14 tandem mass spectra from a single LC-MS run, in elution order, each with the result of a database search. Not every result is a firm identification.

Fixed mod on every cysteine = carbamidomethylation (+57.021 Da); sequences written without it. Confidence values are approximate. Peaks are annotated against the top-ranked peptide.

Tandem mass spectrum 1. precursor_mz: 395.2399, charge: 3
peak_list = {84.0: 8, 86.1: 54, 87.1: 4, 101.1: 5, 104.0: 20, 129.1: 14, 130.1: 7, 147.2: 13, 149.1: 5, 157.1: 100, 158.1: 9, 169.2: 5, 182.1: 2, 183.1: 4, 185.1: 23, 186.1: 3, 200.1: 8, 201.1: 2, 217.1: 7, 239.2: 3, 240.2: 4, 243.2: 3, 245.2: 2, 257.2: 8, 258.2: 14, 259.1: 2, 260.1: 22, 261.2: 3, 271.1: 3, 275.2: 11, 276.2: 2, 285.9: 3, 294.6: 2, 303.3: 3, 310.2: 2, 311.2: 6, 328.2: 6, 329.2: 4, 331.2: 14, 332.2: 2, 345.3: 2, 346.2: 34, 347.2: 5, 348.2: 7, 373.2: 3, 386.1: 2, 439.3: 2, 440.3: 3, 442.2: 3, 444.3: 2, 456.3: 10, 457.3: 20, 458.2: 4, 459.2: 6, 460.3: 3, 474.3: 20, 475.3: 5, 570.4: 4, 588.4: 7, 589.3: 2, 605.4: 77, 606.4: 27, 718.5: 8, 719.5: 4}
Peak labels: none made
Candidate: unidentified

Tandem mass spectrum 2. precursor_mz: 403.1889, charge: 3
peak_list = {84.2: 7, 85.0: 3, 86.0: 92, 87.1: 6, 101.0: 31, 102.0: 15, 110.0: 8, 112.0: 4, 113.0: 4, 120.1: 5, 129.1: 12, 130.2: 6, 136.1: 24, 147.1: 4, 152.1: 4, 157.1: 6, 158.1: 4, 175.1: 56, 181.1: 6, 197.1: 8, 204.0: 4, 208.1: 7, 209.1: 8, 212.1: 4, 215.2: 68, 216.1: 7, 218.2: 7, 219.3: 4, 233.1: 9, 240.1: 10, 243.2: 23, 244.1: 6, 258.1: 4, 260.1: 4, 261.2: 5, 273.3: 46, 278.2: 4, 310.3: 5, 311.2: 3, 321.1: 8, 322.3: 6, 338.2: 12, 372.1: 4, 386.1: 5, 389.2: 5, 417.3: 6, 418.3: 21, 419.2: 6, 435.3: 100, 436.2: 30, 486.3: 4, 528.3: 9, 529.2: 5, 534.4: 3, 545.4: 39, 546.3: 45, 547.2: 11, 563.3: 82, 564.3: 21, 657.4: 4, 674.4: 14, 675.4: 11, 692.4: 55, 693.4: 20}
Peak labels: none made
Candidate: unknown

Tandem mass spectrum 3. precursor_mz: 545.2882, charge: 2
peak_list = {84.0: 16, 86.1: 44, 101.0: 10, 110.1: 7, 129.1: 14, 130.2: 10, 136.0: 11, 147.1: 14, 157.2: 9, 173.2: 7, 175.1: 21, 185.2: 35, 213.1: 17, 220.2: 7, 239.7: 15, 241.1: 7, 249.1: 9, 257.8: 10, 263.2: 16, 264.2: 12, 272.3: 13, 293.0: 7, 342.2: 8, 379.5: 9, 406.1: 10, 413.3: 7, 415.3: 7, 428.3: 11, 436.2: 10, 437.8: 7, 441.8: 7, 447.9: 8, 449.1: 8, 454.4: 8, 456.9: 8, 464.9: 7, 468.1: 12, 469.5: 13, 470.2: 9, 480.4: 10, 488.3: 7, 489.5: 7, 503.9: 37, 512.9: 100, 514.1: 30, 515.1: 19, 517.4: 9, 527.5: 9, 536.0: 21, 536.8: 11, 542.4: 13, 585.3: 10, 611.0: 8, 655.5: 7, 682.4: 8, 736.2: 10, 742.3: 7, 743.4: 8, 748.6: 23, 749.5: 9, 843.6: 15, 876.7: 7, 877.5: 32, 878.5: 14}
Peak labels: {"y1": 175.1, "y4(2+)": 257.8, "y5": 585.3, "y6": 748.6, "y7": 877.5, "b2": 213.1, "b3": 342.2, "y1-18": 157.2, "b6-18": 655.5, "a2": 185.2, "imm(Y)": 136.0, "y6 iso1": 749.5, "y7 iso1": 878.5}
Candidate: IVEYAPQNR
Posterior probability: 85%

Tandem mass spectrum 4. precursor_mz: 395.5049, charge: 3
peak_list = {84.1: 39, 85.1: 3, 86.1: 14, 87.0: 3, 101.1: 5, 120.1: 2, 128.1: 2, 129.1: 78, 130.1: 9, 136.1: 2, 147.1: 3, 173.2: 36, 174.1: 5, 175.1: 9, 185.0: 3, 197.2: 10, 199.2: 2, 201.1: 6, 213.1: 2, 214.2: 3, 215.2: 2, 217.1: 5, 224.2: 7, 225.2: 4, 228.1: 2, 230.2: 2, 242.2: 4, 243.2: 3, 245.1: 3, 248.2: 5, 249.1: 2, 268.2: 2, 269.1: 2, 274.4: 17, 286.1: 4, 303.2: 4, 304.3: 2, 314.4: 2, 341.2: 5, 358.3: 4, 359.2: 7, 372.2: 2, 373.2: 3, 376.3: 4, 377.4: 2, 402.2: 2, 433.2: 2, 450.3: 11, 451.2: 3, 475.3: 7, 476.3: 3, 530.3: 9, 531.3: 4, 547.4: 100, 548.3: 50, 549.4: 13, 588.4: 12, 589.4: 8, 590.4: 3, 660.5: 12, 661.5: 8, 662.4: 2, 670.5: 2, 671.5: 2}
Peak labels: none made
Candidate: not identified

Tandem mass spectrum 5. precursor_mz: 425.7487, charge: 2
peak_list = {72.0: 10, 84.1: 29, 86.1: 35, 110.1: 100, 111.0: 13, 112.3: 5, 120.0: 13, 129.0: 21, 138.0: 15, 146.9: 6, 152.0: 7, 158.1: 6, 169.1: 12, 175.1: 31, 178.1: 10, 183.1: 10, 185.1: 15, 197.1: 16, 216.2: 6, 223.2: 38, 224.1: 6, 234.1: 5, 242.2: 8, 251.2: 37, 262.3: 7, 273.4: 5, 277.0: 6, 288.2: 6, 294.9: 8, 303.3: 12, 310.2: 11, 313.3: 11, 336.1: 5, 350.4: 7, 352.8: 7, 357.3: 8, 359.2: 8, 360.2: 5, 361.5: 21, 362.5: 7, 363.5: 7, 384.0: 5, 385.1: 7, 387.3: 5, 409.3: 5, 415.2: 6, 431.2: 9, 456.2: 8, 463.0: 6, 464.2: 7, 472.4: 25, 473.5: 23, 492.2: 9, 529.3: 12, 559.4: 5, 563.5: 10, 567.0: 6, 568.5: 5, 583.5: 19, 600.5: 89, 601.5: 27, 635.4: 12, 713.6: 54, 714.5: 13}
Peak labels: none made
Candidate: unassigned

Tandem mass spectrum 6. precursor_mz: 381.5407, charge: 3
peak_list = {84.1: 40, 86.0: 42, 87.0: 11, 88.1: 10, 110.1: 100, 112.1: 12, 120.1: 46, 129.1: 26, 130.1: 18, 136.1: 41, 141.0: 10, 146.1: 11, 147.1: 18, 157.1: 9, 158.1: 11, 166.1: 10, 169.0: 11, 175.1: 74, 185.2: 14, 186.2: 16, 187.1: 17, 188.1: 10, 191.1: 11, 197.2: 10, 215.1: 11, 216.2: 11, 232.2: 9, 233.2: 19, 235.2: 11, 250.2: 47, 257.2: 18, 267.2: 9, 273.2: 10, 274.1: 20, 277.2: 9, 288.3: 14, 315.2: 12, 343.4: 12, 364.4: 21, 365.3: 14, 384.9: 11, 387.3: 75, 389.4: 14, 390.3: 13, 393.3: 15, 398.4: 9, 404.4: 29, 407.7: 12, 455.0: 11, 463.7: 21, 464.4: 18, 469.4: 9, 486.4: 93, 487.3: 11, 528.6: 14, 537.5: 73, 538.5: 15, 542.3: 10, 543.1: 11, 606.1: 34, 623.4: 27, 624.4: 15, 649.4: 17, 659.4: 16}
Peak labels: none made
Candidate: not identified

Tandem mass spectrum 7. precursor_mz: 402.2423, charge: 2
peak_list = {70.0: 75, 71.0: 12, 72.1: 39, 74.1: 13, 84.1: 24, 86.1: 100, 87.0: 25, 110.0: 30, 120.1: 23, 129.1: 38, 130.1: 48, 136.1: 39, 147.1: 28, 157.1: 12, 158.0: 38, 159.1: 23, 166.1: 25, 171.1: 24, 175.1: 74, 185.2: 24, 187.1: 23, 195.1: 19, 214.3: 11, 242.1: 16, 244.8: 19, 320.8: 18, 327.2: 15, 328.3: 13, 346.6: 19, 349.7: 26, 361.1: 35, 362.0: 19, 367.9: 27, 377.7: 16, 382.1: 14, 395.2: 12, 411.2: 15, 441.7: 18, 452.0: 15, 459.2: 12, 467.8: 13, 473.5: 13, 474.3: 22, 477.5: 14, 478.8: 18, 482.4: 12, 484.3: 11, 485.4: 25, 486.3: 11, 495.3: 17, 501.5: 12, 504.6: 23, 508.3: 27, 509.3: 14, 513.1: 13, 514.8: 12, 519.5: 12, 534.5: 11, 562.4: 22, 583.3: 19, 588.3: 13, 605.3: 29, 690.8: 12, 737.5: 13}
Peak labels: none made
Candidate: unknown

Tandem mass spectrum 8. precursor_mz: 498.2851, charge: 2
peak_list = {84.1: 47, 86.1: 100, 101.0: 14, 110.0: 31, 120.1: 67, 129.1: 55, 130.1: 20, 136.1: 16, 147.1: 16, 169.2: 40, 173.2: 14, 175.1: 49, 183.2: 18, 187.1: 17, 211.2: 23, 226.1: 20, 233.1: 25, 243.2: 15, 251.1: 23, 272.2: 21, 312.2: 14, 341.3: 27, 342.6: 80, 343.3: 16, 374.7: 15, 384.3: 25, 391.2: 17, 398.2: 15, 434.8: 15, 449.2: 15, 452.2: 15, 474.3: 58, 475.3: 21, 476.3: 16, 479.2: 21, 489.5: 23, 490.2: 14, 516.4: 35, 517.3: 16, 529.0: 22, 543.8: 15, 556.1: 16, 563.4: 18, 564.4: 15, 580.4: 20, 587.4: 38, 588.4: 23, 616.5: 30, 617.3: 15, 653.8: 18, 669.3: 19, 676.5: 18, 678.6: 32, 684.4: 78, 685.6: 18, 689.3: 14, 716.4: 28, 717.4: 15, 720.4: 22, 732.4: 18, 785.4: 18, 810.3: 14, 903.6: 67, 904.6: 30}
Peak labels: {"y1": 175.1, "y6": 516.4, "y7": 587.4, "y8": 684.4, "y9": 785.4, "b2": 211.2, "b3": 312.2, "a2": 183.2, "y4-18 or y9-18(2+)": 384.3, "precursor-18(2+)": 489.5, "y6 iso1": 517.3, "y8 iso1": 685.6}
Candidate: LPTPAGGGLGR
Posterior probability: 70%

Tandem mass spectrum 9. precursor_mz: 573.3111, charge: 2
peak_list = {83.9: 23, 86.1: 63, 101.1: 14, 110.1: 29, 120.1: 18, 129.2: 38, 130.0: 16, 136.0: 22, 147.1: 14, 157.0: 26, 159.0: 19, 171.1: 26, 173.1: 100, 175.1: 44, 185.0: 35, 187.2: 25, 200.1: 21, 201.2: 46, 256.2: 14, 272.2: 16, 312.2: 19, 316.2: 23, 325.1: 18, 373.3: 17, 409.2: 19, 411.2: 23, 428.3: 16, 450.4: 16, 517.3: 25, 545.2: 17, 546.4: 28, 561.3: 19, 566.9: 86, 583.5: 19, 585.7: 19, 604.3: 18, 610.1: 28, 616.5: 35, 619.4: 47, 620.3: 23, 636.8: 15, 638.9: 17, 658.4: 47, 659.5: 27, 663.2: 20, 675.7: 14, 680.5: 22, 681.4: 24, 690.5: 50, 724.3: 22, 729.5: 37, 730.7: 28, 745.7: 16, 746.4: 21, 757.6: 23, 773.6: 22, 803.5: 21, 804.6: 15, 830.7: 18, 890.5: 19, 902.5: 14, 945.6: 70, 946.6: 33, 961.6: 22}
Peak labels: none made
Candidate: no peptide assigned

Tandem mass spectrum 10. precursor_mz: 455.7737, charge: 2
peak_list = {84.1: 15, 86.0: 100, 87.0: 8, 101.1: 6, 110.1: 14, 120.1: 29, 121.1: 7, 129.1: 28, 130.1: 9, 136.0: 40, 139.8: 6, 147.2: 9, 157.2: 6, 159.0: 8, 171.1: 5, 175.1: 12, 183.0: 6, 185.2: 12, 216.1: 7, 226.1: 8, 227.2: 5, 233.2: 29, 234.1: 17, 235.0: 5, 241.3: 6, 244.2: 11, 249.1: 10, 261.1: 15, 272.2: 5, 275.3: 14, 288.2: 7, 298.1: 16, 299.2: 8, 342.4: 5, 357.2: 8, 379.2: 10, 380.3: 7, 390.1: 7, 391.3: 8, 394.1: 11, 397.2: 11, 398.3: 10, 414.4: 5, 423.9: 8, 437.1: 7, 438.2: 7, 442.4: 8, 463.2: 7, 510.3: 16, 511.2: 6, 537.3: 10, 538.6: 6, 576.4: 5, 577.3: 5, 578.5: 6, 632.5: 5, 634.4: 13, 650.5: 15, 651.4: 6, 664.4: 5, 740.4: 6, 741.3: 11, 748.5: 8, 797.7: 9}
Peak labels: {"y1": 147.2, "y2": 275.3, "y4": 537.3, "y5": 650.5, "b2": 261.1, "y5-18": 632.5, "a2": 233.2, "imm(F)": 120.1, "y5 iso1": 651.4}
Candidate: LFIFDKK
Posterior probability: 95%

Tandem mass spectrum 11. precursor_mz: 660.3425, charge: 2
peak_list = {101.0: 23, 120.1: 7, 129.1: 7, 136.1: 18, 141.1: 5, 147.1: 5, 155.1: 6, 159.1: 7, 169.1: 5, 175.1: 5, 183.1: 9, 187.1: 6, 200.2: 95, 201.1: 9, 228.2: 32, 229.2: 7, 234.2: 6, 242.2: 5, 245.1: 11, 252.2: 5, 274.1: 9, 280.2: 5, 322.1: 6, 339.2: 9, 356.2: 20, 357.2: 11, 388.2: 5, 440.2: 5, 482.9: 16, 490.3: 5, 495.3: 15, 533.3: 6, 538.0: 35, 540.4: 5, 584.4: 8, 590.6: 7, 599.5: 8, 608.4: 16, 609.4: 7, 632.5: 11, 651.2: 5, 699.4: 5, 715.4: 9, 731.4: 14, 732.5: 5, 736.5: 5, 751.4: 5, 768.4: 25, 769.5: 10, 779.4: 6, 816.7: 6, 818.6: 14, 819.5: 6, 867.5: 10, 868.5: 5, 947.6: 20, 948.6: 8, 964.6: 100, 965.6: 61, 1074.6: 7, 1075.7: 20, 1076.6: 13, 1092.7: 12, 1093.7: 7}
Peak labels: {"y1": 147.1, "y2": 234.2, "y4": 495.3, "y5": 608.4, "y6": 768.4, "y7": 867.5, "y8": 964.6, "y8(2+)": 482.9, "y9": 1092.7, "b2": 228.2, "b3": 356.2, "y1-18": 129.1, "y6-17": 751.4, "y8-17": 947.6, "y9-18": 1074.6, "y9-17": 1075.7, "y9-18(2+)": 538.0, "b3-17": 339.2, "a2": 200.2, "imm(F)": 120.1, "y5 iso1": 609.4, "y6 iso1": 769.5, "y7 iso1": 868.5, "y8-17 iso1": 948.6, "y8 iso1": 965.6, "y9-17 iso1": 1076.6, "y9 iso1": 1093.7}
Candidate: NIQPVCLNFSK
Posterior probability: 99%

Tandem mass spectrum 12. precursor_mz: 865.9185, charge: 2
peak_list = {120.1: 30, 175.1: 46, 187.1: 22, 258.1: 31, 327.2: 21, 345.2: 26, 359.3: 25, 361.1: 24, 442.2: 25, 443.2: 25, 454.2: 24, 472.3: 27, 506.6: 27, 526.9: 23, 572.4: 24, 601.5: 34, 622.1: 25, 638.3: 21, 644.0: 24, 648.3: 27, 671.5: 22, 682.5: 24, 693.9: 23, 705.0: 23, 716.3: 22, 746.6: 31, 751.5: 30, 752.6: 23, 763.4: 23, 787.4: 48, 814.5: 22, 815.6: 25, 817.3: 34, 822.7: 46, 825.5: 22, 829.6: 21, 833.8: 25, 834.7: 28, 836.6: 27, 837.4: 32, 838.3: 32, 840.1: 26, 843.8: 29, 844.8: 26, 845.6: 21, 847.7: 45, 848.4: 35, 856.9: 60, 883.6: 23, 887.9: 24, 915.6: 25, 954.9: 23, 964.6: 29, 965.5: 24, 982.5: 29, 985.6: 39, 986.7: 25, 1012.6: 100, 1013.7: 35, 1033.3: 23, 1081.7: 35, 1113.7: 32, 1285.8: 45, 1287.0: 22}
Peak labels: none made
Candidate: no confident match

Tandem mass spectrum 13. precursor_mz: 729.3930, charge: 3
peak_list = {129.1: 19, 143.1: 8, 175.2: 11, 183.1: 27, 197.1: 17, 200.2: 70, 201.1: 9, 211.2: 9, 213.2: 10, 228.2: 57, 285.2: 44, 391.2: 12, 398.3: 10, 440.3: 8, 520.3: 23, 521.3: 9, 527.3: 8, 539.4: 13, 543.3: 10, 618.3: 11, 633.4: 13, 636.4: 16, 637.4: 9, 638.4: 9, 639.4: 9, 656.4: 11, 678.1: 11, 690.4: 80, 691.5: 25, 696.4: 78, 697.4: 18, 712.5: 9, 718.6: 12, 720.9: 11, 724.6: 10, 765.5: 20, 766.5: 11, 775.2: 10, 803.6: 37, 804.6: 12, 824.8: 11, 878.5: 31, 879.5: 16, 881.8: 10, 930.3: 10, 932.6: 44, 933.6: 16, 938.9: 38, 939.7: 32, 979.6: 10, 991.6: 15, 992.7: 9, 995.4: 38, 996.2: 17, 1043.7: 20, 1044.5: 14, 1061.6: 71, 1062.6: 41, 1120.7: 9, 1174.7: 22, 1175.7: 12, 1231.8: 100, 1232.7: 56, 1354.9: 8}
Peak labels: none made
Candidate: no reliable match

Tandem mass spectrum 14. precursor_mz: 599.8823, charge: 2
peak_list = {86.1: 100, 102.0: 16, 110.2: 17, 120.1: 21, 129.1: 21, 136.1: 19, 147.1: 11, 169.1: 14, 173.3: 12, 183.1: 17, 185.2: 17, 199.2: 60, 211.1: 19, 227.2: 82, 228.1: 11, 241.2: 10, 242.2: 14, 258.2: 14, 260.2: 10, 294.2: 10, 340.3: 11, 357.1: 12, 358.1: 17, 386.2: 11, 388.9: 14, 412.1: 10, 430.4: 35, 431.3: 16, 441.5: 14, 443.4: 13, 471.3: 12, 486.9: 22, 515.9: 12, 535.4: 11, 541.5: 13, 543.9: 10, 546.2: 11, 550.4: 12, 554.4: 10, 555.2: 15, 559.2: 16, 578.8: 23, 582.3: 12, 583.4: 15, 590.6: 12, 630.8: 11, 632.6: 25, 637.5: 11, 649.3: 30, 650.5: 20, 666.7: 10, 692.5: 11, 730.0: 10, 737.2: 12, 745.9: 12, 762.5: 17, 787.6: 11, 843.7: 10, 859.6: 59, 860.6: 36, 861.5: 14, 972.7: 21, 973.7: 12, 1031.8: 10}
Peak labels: {"y1": 147.1, "y5": 649.3, "y6": 762.5, "y7": 859.6, "y7(2+)": 430.4, "y8": 972.7, "y8(2+)": 486.9, "b2": 227.2, "b3": 340.3, "b5": 550.4, "y1-18": 129.1, "y2-17": 258.2, "a2": 199.2, "imm(F)": 120.1, "y7 iso1": 860.6, "y8 iso1": 973.7}
Candidate: LILPLFLNQK
Posterior probability: 85%

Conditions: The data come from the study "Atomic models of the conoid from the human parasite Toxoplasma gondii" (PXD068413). In terms of species, the sample is from Toxoplasma gondii. Cryo-EM structures of the Toxoplasma gondii conoid complexes were determined and conoid proteins identified. Proteomics of isolated conoid preparations (gel-separated, pooled sections) supported protein identification; a single run is deposited. Protease used: trypsin. The mass spectrometer used for acquisition was Orbitrap Eclipse. Expect fragment mass errors of up to 0.5 m/z.